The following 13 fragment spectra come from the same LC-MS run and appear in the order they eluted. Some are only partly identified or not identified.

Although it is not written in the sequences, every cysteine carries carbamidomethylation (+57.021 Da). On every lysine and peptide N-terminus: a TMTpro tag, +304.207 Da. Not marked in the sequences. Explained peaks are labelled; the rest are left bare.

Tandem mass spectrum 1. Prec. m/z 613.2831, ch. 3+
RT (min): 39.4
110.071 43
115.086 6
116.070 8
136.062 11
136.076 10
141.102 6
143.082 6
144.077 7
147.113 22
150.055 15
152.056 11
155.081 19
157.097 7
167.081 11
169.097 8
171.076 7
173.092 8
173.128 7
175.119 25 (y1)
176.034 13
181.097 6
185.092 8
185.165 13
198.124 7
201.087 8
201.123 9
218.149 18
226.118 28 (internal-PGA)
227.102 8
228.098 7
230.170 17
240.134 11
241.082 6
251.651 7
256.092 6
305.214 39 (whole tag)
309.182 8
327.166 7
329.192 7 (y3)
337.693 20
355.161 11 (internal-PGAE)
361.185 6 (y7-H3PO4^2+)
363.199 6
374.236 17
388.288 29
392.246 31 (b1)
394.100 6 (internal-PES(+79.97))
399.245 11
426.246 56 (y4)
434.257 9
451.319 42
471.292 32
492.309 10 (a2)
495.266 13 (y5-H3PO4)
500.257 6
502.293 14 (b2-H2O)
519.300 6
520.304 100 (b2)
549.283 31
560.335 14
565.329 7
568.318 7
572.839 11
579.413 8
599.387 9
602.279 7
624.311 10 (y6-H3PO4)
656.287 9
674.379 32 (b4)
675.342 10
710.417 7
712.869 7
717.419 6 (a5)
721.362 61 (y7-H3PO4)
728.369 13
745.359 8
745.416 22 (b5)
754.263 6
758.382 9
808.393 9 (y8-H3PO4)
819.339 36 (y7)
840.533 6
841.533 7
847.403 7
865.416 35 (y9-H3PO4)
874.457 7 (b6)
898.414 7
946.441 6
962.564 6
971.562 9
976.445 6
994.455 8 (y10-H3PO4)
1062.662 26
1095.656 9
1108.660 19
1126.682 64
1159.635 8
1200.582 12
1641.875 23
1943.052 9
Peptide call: SQPGAEGSPES(+79.97)PPGR via the M+1 peak
How sure: 90%
PTMs: phosphorylation on S11
Theoretical neutral mass: 1835.8376 Da
Stretches of unproven order: P3-G4, G7-S8, P9-S11, P13-G14

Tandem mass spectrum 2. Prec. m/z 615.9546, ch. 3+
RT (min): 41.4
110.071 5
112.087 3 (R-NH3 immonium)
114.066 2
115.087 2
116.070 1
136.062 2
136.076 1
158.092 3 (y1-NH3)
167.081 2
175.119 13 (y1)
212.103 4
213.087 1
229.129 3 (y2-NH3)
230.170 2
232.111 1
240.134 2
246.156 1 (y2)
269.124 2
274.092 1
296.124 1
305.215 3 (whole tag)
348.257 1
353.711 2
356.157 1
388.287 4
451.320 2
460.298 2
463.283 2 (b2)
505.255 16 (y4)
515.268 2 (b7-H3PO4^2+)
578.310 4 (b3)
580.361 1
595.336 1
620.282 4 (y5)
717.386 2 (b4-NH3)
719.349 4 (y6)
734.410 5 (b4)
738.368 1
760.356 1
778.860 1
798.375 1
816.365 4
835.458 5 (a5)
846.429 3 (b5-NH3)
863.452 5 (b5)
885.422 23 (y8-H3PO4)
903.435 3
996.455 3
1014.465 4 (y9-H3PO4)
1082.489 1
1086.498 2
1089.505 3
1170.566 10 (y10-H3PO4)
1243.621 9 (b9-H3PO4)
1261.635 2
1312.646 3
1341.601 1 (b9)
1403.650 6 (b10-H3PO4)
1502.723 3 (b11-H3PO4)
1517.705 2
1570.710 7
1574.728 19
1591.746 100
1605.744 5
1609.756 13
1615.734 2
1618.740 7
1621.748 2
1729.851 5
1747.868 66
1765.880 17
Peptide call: GTDREPS(+79.97)VN(+0.98)CVAR
How sure: 90%
PTMs: phosphorylation on S7 and deamidation on N9
Theoretical neutral mass: 1844.8413 Da
Precursor error: +0.4 ppm
Stretches of unproven order: G1-T2, P6-S7, C10-V11

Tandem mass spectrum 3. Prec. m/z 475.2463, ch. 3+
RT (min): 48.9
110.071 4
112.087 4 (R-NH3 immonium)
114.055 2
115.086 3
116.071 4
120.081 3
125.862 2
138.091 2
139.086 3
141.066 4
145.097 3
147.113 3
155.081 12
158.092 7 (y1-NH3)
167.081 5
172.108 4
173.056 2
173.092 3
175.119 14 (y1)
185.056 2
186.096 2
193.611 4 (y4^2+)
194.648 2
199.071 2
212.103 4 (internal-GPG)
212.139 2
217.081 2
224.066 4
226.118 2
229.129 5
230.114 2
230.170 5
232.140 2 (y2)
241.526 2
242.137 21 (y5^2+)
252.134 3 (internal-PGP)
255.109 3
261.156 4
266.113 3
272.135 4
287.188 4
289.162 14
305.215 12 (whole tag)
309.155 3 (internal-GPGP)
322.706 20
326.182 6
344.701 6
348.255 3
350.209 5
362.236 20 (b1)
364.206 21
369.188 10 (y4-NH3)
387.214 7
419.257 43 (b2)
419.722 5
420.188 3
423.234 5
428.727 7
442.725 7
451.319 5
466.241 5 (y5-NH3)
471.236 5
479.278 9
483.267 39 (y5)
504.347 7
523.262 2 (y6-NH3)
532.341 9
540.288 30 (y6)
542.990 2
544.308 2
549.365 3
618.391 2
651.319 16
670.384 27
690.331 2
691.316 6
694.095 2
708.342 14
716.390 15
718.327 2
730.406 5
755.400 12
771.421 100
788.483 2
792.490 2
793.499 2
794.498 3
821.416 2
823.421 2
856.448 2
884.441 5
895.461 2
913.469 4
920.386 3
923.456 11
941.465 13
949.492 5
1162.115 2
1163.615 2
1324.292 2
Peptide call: GGT(+79.97)AGRGPGPGR
How sure: 85%
Also possible: GGT(+79.97)AGRGPPGGR 5%
The peaks leave doubt about the order of one residue pair.
PTMs: phosphorylation on T3
Theoretical neutral mass: 1422.7054 Da
Precursor error: +8.2 ppm
Stretches of unproven order: T3-R6, G9-P10

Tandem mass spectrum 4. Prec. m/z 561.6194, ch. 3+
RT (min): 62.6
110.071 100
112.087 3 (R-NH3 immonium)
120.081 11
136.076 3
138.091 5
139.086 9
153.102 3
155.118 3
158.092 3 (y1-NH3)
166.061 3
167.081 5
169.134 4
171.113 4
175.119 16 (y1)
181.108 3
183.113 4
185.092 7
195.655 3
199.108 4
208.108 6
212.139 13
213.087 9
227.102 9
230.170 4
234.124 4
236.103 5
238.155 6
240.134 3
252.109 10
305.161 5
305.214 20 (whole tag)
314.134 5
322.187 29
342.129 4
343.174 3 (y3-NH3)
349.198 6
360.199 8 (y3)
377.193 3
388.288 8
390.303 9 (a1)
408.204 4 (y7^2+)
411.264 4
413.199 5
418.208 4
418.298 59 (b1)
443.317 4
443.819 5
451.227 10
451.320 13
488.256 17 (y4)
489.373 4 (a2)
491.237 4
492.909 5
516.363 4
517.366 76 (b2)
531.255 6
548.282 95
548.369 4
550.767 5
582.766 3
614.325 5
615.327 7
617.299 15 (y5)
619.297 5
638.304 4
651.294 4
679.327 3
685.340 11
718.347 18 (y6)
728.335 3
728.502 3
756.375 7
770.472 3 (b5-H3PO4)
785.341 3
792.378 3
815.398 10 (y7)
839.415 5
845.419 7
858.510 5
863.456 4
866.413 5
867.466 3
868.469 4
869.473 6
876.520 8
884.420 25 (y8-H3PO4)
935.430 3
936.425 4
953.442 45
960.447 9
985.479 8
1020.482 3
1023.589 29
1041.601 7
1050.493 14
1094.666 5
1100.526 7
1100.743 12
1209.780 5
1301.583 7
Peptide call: IVPSS(+79.97)PTEQGQR
How sure: 90%
Also possible: IVPS(+79.97)SPTEQGQR 5%
Localization is not certain.
PTMs: phosphorylation on S5
Theoretical neutral mass: 1681.8361 Da
Precursor error: +0.2 ppm
Stretches of unproven order: P3-S5, G10-Q11

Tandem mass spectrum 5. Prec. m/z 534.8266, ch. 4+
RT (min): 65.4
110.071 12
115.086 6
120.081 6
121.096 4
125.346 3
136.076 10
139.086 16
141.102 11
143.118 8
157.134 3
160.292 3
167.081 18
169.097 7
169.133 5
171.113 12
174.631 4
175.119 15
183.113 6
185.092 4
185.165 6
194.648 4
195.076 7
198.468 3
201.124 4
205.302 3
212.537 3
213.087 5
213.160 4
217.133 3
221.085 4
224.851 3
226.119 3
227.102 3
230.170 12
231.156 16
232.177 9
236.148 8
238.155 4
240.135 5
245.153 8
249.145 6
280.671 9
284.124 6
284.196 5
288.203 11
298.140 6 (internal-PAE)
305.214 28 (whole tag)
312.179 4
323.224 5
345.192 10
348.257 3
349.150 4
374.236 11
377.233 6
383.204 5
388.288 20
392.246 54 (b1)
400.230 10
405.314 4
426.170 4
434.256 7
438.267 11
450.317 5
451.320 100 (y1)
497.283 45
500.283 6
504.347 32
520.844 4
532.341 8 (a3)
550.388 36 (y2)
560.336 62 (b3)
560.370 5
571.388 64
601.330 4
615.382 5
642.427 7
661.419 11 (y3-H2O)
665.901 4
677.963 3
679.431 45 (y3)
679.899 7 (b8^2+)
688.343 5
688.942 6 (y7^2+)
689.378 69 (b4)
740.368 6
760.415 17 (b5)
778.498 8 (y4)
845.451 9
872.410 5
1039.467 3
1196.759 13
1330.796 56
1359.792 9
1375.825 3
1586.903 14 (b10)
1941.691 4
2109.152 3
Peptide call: SPAEAKS(-18.01)PVEVK
How sure: 90%
PTMs: dehydration on S7
Theoretical neutral mass: 2135.2772 Da
Precursor error: +0.0 ppm
Stretches of unproven order: P2-A3, K6-P8

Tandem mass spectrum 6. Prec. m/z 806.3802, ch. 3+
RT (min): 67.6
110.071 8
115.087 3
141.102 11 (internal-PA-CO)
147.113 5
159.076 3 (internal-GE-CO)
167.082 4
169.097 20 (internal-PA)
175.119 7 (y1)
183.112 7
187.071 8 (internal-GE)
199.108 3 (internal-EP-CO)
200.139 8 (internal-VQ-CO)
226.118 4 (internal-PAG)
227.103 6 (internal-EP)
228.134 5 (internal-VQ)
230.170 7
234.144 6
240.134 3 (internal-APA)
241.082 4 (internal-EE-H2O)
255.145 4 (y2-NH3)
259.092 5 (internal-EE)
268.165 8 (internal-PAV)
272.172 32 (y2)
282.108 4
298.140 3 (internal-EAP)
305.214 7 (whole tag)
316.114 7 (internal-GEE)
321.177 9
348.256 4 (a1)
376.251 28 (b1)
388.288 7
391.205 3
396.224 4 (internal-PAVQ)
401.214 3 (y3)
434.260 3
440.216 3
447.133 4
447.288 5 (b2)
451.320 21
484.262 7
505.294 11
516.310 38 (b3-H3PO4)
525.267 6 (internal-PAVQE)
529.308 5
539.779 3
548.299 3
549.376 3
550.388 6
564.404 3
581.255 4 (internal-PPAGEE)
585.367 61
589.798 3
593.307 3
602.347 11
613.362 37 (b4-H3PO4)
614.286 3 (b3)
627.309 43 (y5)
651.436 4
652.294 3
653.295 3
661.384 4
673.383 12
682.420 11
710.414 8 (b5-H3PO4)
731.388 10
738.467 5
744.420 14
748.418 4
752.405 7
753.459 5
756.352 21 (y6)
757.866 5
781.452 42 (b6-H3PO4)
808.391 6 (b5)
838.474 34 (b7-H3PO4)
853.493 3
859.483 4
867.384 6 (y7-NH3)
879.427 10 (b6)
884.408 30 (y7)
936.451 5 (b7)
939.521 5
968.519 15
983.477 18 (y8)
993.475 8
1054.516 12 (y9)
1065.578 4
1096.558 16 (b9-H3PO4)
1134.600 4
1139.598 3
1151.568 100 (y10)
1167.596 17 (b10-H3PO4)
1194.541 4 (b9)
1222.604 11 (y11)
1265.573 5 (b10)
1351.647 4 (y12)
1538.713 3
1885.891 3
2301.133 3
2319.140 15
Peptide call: AAS(+79.97)PPAGEEAPAVQEPEEPR via the M+1 peak
How sure: 99%
PTMs: phosphorylation on S3
Theoretical neutral mass: 2415.1280 Da
Stretches of unproven order: P16-E17

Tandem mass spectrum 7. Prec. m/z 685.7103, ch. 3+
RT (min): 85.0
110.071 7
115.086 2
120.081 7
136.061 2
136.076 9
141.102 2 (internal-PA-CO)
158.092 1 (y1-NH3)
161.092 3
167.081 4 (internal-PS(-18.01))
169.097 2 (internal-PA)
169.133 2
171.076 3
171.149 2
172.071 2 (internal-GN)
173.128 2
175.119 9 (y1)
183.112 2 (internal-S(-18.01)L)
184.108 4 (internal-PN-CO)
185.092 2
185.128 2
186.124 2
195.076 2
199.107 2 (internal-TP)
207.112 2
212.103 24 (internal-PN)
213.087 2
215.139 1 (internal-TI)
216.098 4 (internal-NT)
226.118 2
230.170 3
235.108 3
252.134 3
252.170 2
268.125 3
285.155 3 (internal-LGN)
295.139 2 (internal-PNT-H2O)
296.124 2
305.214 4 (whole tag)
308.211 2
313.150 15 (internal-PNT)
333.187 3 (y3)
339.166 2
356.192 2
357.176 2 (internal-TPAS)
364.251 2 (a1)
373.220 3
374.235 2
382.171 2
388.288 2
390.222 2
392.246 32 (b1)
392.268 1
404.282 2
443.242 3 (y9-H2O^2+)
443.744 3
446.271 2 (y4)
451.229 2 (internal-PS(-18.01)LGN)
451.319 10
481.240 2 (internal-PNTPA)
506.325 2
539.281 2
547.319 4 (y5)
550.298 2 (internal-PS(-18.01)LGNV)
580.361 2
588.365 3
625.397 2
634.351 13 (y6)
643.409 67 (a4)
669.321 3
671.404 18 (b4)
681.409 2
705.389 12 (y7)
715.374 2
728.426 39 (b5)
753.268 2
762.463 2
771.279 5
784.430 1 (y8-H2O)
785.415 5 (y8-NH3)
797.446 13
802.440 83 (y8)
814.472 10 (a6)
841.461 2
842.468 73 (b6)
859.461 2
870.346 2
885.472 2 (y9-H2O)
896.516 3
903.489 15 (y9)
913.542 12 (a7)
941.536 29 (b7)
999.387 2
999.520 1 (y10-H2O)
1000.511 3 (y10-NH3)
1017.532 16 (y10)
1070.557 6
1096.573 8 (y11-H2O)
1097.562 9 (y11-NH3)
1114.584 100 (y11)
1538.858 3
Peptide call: SPS(-18.01)LGNVPNTPASTISAR
How sure: 85%
PTMs: dehydration on S3
Theoretical neutral mass: 2054.1081 Da
Precursor error: +0.5 ppm
Stretches of unproven order: P2-L4, S16-A17

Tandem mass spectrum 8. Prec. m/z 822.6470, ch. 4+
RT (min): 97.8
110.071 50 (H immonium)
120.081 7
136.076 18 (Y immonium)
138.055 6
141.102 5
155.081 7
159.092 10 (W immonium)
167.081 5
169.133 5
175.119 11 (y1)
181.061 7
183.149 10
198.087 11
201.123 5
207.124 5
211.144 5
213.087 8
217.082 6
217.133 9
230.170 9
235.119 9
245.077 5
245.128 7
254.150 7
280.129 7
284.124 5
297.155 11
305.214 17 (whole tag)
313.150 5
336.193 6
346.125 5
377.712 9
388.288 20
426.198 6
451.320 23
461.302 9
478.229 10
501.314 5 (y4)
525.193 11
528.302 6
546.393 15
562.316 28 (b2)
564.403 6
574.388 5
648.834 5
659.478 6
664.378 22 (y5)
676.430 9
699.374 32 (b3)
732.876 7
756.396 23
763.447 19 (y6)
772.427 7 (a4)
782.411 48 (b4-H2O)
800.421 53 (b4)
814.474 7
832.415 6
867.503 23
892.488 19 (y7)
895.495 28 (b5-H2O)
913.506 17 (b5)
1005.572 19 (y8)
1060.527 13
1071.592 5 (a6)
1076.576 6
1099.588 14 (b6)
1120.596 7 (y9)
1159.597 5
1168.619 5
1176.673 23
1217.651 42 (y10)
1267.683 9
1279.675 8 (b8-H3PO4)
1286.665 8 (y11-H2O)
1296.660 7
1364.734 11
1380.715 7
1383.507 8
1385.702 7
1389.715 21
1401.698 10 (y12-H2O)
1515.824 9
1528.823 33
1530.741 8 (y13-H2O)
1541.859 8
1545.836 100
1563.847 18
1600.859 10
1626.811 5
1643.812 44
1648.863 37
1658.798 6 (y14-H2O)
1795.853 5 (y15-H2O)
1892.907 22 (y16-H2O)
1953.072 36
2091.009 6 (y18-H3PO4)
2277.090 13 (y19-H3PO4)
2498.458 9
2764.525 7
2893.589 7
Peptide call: EQHTIWPT(+79.97)PHQEN(+0.98)SPDLEVYNVIR
How sure: 65%
Also possible: EQHTIWPT(+79.97)PHQ(+0.98)ENSPDLEVYNVIR 20%

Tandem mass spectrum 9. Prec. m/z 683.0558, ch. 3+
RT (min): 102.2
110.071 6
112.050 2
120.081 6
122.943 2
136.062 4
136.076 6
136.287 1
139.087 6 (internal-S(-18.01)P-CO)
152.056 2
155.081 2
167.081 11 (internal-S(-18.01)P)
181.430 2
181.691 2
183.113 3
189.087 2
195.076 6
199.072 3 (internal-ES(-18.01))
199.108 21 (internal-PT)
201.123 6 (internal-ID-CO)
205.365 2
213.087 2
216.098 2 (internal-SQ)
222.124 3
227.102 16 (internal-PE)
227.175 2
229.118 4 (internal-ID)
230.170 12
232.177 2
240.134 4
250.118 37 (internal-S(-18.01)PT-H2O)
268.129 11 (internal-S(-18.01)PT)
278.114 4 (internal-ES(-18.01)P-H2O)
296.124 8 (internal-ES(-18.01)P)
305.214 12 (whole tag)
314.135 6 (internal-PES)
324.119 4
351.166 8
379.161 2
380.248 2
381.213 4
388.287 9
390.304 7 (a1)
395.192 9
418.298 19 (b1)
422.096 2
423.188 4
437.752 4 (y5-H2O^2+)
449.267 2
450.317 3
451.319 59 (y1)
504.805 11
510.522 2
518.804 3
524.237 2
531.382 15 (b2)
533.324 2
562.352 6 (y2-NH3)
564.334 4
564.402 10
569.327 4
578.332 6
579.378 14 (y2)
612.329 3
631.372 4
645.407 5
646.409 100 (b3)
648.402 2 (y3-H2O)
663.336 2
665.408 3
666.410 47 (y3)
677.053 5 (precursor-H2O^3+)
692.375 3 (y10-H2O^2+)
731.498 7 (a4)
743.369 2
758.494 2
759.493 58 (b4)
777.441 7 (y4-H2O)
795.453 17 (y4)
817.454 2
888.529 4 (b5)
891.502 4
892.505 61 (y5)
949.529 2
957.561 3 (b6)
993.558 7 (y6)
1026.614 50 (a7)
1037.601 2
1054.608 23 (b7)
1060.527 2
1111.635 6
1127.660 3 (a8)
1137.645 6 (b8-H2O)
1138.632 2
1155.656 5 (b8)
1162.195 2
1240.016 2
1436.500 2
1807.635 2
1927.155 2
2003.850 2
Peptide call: LIDLES(-18.01)PTPESQK
How sure: 85%
PTMs: dehydration on S6
Theoretical neutral mass: 2046.1494 Da
Precursor error: -1.9 ppm
Stretches of unproven order: none

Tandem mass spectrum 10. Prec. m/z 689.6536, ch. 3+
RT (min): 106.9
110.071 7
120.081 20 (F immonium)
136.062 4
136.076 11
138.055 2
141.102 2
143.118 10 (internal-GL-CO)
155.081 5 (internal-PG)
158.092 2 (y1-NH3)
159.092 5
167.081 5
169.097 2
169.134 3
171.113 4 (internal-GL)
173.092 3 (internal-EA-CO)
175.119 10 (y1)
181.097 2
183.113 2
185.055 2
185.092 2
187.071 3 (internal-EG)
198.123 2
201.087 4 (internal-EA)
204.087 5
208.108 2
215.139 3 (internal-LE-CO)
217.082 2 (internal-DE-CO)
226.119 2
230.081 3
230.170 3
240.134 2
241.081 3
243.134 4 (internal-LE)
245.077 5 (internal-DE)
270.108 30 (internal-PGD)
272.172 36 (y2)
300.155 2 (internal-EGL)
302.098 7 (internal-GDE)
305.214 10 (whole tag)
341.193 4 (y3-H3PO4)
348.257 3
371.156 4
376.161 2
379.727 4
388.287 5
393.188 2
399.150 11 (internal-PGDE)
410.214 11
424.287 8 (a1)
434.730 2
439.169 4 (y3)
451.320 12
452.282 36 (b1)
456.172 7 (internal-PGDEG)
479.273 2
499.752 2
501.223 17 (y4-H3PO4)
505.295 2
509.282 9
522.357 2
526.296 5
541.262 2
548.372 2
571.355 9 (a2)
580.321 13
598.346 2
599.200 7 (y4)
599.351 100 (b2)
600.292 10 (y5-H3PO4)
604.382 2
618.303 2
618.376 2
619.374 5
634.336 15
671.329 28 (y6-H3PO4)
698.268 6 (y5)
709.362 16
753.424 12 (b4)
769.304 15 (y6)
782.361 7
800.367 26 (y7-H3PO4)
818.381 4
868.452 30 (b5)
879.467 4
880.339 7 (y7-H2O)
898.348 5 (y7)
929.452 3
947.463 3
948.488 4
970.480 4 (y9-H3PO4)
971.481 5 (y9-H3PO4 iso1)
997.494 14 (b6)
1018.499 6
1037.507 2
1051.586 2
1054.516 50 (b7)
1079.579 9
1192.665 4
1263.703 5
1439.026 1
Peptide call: FFPGDEGLEAVCS(+79.97)PR via the M+2 peak
How sure: 99%
PTMs: phosphorylation on S13
Theoretical neutral mass: 2063.9348 Da
Stretches of unproven order: P3-G4

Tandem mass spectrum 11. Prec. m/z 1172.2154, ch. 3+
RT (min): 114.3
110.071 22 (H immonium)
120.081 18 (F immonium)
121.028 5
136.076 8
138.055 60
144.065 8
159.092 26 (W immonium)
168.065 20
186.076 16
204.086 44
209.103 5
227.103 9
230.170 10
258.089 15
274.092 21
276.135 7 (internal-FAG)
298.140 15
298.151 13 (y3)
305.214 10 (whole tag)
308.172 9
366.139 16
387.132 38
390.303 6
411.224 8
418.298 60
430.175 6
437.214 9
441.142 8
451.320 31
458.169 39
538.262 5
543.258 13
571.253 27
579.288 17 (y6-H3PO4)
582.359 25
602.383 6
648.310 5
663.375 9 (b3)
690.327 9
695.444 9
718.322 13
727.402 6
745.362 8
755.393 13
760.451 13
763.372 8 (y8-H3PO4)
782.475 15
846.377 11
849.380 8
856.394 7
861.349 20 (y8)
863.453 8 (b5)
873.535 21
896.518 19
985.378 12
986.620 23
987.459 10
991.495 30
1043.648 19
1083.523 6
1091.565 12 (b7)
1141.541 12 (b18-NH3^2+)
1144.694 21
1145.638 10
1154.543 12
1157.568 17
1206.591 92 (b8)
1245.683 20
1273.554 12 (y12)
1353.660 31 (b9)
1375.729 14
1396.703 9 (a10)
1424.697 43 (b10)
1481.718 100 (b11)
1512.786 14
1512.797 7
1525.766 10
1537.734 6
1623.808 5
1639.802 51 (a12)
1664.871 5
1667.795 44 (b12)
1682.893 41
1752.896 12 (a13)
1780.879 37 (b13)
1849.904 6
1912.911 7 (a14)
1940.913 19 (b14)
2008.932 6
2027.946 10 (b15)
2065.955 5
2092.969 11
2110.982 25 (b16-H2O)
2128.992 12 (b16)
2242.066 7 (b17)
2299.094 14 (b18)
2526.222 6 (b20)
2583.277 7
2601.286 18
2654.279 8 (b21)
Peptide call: RSDAEEVDFAGWLCSTIGLNQPSTPT(+79.97)HAA
How sure: 45%
Also possible: RSDAEEVDFAGWLCSTIGLNQPST(+79.97)PTHAA 45%; RSDAEEVDFAGWLCSTIGLNQPS(+79.97)TPTHAA 5%
Localization is not certain.

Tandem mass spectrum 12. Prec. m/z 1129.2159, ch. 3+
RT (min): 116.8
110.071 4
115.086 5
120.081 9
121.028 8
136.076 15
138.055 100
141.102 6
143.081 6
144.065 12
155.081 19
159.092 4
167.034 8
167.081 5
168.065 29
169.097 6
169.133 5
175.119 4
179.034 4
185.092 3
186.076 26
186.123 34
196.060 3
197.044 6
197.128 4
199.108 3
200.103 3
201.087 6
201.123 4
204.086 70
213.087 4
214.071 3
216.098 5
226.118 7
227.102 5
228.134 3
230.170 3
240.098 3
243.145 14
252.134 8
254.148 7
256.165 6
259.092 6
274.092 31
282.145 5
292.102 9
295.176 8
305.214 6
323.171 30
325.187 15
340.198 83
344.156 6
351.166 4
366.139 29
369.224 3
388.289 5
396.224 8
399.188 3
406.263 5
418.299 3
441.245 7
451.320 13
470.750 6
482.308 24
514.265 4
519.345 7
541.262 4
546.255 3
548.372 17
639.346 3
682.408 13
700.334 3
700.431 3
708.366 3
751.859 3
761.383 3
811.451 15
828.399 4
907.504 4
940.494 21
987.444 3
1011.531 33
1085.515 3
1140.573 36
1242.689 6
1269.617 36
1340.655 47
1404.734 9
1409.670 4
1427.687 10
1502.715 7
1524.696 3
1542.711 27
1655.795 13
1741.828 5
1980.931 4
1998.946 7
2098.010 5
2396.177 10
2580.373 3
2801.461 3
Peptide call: no reliable match

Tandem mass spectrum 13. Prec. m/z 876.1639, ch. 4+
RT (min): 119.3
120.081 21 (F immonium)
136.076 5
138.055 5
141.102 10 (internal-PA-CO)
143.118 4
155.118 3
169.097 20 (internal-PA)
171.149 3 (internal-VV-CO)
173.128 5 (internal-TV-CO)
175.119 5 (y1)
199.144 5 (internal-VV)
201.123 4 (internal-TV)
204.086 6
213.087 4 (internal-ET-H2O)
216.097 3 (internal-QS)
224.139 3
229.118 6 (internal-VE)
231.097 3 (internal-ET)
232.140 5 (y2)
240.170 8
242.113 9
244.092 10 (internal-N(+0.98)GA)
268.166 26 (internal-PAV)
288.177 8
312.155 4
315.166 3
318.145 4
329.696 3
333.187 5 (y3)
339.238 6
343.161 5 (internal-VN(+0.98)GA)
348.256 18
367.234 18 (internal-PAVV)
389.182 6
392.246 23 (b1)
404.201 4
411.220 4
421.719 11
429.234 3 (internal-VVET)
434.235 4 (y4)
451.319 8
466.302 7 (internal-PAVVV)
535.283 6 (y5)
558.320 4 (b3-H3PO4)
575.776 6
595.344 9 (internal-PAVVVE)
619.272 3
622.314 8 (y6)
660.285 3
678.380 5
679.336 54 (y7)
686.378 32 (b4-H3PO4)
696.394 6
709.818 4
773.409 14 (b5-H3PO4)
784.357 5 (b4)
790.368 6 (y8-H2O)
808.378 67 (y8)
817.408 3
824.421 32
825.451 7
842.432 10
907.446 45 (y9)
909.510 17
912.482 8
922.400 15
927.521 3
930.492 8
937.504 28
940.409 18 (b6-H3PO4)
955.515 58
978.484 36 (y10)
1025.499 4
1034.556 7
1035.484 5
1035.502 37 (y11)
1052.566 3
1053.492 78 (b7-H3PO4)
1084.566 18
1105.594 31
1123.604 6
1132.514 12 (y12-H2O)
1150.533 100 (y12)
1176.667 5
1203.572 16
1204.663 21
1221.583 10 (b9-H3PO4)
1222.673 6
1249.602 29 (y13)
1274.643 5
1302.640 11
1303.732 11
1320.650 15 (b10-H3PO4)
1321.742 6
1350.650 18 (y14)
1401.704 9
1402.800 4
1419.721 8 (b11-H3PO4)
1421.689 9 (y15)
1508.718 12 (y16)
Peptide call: SPS(+79.97)QSS(+79.97)LPAVVVETFSATVN(+0.98)GAVEGSTTTGR
How sure: 90%
PTMs: phosphorylation on S3, phosphorylation on S6 and deamidation on N20
Theoretical neutral mass: 3500.6286 Da
Precursor error: -0.6 ppm
Stretches of unproven order: P2-Q4, S5-F15

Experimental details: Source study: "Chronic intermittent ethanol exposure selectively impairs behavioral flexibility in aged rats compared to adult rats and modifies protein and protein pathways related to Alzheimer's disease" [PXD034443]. Species: Rattus norvegicus. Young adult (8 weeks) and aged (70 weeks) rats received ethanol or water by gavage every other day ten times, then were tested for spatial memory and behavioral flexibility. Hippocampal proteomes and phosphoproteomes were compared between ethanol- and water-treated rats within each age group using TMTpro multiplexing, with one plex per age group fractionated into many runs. Proteolysis: trypsin. The instrument used was Q Exactive HF.